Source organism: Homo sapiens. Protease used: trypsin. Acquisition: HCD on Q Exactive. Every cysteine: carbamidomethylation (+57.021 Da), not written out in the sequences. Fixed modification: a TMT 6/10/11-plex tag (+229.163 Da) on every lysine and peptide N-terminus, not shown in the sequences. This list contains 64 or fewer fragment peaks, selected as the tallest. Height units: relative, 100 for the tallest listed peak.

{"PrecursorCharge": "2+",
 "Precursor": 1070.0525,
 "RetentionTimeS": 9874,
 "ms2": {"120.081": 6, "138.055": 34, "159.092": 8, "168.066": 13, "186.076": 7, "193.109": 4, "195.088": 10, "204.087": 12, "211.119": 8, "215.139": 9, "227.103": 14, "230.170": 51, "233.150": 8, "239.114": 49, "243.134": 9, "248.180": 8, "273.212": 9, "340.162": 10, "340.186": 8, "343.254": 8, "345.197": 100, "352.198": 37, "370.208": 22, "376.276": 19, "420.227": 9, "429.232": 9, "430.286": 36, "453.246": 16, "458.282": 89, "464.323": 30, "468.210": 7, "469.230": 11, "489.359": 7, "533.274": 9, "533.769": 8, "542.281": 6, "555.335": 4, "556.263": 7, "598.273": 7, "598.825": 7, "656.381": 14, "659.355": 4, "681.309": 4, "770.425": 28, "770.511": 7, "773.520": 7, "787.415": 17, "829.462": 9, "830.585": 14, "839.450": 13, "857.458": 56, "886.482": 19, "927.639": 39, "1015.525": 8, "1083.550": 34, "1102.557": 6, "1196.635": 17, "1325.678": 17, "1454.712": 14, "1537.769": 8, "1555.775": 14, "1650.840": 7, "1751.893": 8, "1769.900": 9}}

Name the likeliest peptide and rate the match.
DIPTNSPELEETLTHTI
Chance of being right: 0.99

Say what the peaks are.
233.15 y2
370.21 y3
345.20 b1
458.28 b2
555.34 b3
656.38 b4
770.43 b5
857.46 b6
1083.55 b8
1196.64 b9
1325.68 b10
1454.71 b11
1555.78 b12
1769.90 b14
215.14 y2-H2O
352.20 y3-H2O
453.25 y4-H2O
839.45 b6-H2O
1537.77 b12-H2O
1650.84 b13-H2O
1751.89 b14-H2O
430.29 a2
829.46 a6
211.12 internal TH-CO
227.10 internal PE
239.11 internal TH
243.13 internal EL
340.16 internal THT
340.19 internal PEL
469.23 internal PELE
598.27 internal PELEE
230.17 cleaved tag

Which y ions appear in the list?
y2 and y3.

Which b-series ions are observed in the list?
b1, b2, b3, b4, b5, b6, b8, b9, b10, b11, b12 and b14.

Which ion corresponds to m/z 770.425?
m/z 770.425 is labelled b5, which refers to the first 5 residues (DIPTN), charge 1+.

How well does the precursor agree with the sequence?
The theoretical value, m/z 1070.0546, yields a relative error of -1.9 ppm.